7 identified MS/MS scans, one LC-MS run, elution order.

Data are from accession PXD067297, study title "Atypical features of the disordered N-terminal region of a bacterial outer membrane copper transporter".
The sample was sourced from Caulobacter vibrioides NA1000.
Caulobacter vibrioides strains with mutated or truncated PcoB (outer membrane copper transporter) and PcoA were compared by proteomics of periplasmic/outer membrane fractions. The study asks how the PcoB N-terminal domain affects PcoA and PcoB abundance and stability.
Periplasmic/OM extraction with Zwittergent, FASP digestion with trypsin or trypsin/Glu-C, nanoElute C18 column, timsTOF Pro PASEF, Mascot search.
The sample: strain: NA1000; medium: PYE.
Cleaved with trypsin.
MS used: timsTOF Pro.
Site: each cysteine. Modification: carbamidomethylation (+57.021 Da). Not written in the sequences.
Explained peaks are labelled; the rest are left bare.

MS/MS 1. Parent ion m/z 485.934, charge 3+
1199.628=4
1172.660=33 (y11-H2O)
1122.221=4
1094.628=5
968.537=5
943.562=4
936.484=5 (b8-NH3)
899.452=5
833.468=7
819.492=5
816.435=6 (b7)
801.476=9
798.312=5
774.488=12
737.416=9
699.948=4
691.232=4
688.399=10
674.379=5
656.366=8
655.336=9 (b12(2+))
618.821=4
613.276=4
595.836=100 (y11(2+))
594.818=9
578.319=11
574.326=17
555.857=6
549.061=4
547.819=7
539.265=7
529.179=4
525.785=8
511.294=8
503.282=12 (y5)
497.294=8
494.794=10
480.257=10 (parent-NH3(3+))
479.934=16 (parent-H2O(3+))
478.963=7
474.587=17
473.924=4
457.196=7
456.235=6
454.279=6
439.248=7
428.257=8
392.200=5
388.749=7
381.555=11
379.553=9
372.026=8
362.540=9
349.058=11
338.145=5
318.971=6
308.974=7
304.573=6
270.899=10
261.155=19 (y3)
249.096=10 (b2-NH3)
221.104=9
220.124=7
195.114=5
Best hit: QHPTVRPHLEGGK (prob. 90%)
Species: Caulobacter vibrioides
Stretches of unproven order: Q1-H2, P3-P7, L9-E10

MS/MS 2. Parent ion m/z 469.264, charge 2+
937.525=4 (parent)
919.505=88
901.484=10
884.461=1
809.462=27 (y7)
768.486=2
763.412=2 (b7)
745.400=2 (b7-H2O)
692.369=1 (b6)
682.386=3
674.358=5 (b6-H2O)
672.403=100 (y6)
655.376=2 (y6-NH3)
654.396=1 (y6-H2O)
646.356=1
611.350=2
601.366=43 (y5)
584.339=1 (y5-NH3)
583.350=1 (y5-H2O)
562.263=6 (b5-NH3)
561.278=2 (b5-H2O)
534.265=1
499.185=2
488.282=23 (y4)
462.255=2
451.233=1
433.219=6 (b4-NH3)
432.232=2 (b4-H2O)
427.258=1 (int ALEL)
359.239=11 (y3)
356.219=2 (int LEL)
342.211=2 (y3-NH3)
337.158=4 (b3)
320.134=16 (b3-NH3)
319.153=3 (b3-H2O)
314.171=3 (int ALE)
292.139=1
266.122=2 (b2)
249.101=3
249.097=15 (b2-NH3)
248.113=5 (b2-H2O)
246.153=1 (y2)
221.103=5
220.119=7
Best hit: QHALELAR (prob. 99%)
Species: Caulobacter vibrioides
Stretches of unproven order: none

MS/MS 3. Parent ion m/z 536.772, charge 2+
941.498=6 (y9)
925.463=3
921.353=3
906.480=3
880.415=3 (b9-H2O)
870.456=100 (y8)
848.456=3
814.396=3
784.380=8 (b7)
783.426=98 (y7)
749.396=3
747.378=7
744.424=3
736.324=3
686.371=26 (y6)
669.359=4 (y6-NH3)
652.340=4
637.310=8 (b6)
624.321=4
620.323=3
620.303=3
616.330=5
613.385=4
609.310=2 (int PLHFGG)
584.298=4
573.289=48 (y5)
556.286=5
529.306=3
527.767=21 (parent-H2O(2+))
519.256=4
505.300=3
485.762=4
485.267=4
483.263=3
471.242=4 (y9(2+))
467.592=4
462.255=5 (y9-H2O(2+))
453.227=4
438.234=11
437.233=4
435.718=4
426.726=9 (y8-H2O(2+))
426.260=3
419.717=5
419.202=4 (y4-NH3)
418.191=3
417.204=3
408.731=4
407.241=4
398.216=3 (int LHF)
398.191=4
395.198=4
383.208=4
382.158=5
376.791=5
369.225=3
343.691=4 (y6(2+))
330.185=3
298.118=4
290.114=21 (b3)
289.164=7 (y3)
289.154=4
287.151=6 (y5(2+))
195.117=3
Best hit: MASPLHFGGR (prob. 99%)
Species: Caulobacter vibrioides
Stretches of unproven order: G8-R10

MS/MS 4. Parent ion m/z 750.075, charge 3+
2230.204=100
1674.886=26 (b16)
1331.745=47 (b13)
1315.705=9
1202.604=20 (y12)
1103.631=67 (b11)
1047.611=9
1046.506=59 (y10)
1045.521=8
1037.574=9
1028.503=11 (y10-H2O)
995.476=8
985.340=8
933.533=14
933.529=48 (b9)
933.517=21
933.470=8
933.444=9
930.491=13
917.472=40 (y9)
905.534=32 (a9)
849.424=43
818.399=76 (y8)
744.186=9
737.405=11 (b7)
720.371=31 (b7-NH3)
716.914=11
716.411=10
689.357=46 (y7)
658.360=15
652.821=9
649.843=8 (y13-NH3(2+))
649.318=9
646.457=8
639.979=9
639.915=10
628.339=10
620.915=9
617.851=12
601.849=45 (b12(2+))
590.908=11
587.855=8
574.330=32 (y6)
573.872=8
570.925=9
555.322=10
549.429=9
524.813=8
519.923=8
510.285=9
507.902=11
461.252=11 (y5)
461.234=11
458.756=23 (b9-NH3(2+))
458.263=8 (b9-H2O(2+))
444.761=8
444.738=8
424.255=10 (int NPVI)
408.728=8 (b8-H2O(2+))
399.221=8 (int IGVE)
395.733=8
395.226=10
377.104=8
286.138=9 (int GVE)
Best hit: QAAVRPNPVIGVEVEDLAGTGR (prob. 90%)
Species: Caulobacter vibrioides
Stretches of unproven order: Q1-N7, P8-V9, A18-R22

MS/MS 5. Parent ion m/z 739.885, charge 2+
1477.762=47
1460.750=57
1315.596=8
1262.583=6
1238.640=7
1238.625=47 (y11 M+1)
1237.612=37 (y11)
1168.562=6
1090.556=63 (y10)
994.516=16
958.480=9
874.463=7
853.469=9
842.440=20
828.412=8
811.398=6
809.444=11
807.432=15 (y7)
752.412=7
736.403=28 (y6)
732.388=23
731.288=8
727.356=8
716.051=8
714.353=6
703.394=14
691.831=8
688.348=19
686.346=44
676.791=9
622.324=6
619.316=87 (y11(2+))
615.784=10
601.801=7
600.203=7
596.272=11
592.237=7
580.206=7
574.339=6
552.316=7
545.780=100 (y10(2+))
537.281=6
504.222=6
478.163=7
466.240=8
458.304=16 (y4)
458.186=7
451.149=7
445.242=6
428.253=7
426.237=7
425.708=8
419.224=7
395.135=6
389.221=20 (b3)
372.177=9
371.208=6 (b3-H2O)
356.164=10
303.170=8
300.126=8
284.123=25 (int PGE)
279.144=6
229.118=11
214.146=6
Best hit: QIFPGEAYDLVAR (prob. 90%)
Species: Caulobacter vibrioides
Stretches of unproven order: Q1-I2, P4-E6, Y8-D9, L10-R13

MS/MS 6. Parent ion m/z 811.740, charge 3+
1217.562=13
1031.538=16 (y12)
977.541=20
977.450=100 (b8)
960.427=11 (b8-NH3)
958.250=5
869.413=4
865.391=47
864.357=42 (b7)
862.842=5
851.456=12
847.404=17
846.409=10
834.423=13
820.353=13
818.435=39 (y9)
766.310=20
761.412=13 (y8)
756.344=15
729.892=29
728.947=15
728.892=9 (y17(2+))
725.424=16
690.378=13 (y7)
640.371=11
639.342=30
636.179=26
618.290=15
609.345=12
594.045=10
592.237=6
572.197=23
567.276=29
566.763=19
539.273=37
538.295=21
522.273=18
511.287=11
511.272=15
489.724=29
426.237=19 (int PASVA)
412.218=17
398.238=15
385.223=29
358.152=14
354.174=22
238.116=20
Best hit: MDFENQVIPASVAGGVGATLTNGGK (prob. 90%)
Species: Caulobacter vibrioides
Stretches of unproven order: M1-V7, P9-A13, G14-V16, T19-K25

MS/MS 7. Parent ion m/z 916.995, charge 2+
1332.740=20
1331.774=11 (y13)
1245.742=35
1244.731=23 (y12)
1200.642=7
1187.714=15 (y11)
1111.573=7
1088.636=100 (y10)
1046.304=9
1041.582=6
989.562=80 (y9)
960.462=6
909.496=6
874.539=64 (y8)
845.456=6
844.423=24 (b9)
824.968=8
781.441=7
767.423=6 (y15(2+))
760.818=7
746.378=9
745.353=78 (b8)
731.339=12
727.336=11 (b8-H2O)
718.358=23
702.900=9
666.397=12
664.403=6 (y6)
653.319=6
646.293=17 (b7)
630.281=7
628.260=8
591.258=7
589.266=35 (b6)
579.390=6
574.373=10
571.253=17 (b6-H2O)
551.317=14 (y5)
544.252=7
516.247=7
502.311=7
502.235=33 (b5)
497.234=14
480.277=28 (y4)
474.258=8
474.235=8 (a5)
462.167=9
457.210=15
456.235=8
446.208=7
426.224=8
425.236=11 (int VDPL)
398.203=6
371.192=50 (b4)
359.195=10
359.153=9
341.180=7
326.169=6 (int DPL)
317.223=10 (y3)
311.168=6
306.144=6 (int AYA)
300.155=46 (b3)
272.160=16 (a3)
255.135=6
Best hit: DALAMSGVVDPLIAYAVK (prob. 99%)
Species: Caulobacter vibrioides
Stretches of unproven order: D1-L3, P11-L12, A16-K18